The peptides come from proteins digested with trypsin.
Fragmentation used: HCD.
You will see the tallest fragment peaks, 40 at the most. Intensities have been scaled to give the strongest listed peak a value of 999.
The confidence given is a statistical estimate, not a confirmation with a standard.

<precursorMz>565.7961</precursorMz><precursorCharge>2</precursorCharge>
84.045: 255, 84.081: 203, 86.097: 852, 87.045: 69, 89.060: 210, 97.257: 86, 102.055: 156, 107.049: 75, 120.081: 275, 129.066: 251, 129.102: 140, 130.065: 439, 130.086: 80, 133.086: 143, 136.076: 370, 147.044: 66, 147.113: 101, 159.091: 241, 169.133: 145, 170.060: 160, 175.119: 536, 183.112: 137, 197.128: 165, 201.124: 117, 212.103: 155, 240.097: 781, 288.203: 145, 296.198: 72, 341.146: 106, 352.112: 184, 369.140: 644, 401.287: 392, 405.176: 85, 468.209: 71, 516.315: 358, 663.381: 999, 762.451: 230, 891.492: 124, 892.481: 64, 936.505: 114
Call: [-17.0265]-QQEVFDLIR
Estimated confidence: 99%
Chemical formula: C51H79N13O16
Bonds covered: 7 of 8
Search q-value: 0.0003
Neutral mass: 1129.578 Da
Residues the ladder does not order: Q1-Q2
Marked peaks: 175.119 y1, 288.203 y2, 401.287 y3, 516.315 y4, 663.381 y5, 762.451 y6, 891.492 y7, 240.097 b2, 369.140 b3, 468.209 b4, 352.112 b3-NH3, 84.045 a1, 212.103 a2, 341.146 a3, 86.097 imm(L/I), 102.055 imm(E), 120.081 imm(F)